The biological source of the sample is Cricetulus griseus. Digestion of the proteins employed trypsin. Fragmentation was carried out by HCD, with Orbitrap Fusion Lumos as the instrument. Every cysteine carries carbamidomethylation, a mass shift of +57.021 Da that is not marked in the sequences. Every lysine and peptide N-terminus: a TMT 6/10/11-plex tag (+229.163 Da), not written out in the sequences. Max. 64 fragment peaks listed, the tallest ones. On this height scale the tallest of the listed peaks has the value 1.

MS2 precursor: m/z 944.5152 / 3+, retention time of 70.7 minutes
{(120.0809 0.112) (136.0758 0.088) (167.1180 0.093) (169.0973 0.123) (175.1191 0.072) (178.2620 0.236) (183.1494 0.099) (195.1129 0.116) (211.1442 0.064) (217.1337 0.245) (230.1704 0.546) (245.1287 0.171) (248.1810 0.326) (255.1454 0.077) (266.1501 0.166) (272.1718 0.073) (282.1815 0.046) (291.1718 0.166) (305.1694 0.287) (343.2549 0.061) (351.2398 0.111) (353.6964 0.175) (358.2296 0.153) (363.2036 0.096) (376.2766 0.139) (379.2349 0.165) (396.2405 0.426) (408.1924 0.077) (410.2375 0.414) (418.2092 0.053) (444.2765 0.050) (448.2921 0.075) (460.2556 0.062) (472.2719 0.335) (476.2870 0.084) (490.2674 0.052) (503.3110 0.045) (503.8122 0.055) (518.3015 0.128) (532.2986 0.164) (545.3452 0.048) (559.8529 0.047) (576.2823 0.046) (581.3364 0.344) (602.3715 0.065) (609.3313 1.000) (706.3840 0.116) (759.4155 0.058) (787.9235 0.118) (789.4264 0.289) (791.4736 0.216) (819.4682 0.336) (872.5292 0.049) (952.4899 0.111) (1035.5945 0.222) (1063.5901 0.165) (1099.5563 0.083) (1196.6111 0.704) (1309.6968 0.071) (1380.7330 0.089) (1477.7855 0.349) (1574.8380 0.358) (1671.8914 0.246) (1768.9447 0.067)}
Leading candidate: QNHPLPFPPPPALPFYPASVYPR
Assignment confidence: 0.99
Formula: C136[13C]4H200N31[15N]O31
Precursor error: +2.7 ppm
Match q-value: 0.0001
Fragment assignments:
120.0809 → imm(F)
136.0758 → imm(Y)
167.1180 → internal PP-28
169.0973 → internal PA
175.1191 → y1
183.1494 → internal PL-28
195.1129 → internal PP
211.1442 → internal PL
217.1337 → internal PF-28
230.1704 → tag ion
245.1287 → internal PF
255.1454 → y2-17
266.1501 → internal PPA
272.1718 → y2
282.1815 → internal PAL
305.1694 → b3^2
353.6964 → b4^2
358.2296 → b1
363.2036 → internal PPPA
379.2349 → internal PPAL
408.1924 → internal PFY
410.2375 → b5^2
418.2092 → y3-17
444.2765 → a2
460.2556 → internal PPPPA
472.2719 → b2
476.2870 → internal PPPAL
532.2986 → b7^2
576.2823 → internal PFYPA
581.3364 → a3
609.3313 → b3
706.3840 → b4
787.9235 → y14^2
789.4264 → y7
791.4736 → a5
819.4682 → b5
952.4899 → y8
1035.5945 → a7
1063.5901 → b7
1099.5563 → y9
1196.6111 → y10
1309.6968 → y11
1380.7330 → y12
1477.7855 → y13
1574.8380 → y14
1671.8914 → y15
1768.9447 → y16